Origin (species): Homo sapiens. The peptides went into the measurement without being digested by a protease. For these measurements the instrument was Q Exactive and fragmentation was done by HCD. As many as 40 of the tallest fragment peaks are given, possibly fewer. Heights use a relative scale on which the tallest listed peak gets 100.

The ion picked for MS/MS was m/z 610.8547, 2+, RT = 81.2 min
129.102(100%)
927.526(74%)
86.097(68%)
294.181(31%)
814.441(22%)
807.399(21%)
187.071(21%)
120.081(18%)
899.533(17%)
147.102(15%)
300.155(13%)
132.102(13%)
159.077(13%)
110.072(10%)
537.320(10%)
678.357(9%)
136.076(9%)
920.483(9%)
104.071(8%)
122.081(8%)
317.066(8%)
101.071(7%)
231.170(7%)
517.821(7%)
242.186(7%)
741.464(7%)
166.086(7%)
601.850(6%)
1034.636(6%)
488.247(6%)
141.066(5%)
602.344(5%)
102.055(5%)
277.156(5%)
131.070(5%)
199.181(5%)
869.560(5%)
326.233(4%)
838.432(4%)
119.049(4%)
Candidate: GESALRSLIKF [90%]
Modifications: none | Monoisotopic mass: 1219.6925 Da | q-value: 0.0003 | Species: Homo sapiens
Peak annotations:
m/z 927.526: b9
m/z 86.097: imm. L/I
m/z 294.181: y2
m/z 814.441: b8
m/z 187.071: b2
m/z 120.081: imm. F
m/z 899.533: a9
m/z 159.077: a2
m/z 517.821: y9++
m/z 242.186: int(IK)
m/z 166.086: y1
m/z 601.850: precursor-H2O++
m/z 1034.636: y9
m/z 602.344: precursor-NH3++
m/z 102.055: imm. E
m/z 277.156: y2-NH3